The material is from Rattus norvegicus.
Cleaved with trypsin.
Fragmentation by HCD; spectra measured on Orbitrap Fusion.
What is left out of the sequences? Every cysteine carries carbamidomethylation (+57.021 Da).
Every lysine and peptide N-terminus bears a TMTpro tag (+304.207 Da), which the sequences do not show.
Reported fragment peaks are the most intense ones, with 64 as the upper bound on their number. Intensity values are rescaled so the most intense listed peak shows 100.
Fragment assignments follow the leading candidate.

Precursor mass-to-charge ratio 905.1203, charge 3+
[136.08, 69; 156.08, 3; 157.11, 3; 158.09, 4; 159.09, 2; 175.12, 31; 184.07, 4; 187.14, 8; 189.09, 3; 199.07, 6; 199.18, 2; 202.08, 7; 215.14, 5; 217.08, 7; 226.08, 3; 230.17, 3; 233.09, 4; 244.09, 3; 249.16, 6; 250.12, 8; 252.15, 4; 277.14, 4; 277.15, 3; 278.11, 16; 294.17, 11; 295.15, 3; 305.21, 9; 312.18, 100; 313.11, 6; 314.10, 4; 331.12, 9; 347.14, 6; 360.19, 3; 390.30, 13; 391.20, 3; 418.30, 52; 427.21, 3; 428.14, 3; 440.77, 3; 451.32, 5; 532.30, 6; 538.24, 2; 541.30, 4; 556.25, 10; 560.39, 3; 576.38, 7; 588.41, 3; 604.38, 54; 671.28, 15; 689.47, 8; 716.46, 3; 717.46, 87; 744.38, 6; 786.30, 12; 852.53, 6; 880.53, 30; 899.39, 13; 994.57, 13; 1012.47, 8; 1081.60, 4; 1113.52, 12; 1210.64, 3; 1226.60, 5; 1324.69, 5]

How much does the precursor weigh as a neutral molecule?
(m/z − 1.00728) × 3 = 2712.339 Da.

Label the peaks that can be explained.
{"175.12": "y1 +R", "312.18": "y2 +H", "427.21": "y3 +D", "556.25": "y4 +E", "671.28": "y5 +D", "786.30": "y6 +D", "899.39": "y7 +L", "1012.47": "y8 +L", "1113.52": "y9 +T", "1226.60": "y10 +L", "418.30": "b1 +L", "604.38": "b2 +W", "717.46": "b3 +L", "880.53": "b4 +Y", "994.57": "b5 +N", "1081.60": "b6 +S", "1210.64": "b7 +E", "1324.69": "b8 +N", "157.11": "y1-H2O", "158.09": "y1-NH3", "294.17": "y2-H2O", "295.15": "y2-NH3", "538.24": "y4-H2O", "390.30": "a1", "576.38": "a2", "689.47": "a3", "852.53": "a4", "184.07": "internal NS-H2O", "187.14": "internal LT-CO", "189.09": "internal SE-CO", "199.07": "internal SE-H2O", "202.08": "internal NS", "215.14": "internal LT", "217.08": "internal SE", "226.08": "internal EN-H2O", "244.09": "internal EN", "249.16": "internal LY-CO", "250.12": "internal YN-CO", "277.15": "internal LY", "278.11": "internal YN", "313.11": "internal NSE-H2O", "331.12": "internal NSE", "391.20": "internal LYN", "136.08": "Y immonium", "159.09": "W immonium", "305.21": "intact tag"}

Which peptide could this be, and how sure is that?
LWLYNSENYLTLLDDEDHR
Assignment confidence: confident